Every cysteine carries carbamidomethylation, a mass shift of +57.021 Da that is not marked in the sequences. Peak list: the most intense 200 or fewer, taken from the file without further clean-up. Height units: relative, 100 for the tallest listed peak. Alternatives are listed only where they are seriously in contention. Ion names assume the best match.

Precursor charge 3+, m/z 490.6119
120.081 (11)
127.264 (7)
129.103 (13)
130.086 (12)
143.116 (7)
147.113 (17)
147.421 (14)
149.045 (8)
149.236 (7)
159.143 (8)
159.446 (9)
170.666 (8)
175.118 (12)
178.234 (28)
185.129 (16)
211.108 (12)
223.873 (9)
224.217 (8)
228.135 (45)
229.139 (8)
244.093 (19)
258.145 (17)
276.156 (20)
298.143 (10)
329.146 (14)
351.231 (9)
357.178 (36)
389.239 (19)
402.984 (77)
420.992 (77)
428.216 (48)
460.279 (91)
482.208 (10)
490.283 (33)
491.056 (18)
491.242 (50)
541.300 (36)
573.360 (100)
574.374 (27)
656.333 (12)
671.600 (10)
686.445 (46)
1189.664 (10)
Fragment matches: 147.113 [y1]; 276.156 [y2]; 389.239 [y3]; 460.279 [y4]; 573.360 [y5]; 686.445 [y6]; 228.135 [b2]; 357.178 [b3]; 428.216 [b4]; 541.300 [b5]; 656.333 [b6]; 129.103 [y1-H2O]; 130.086 [y1-NH3]; 258.145 [y2-H2O]; 211.108 [b2-NH3]; 185.129 [int AI]; 244.093 [int DQ]; 329.146 [int QEA]; 229.139 [b2 isotope]
Best hit: VQEAIDQLLALEK
Estimated confidence: very strong, 99%
Error: +0.1 ppm | Cleavages seen: 11 of 12 | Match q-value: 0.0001 | Species: Trichoplusia ni

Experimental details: Species in the dataset: Spodoptera frugiperda and Trichoplusia ni. Recorded for this sample: strain: High Five; material: cells; extract: tryptic peptides, high pH reversed-phase prefractionated; method: MaxQuant Andromeda peak list, HCD FTMS. The protease used was trypsin. Note that fragments of known charge are reported as if singly charged.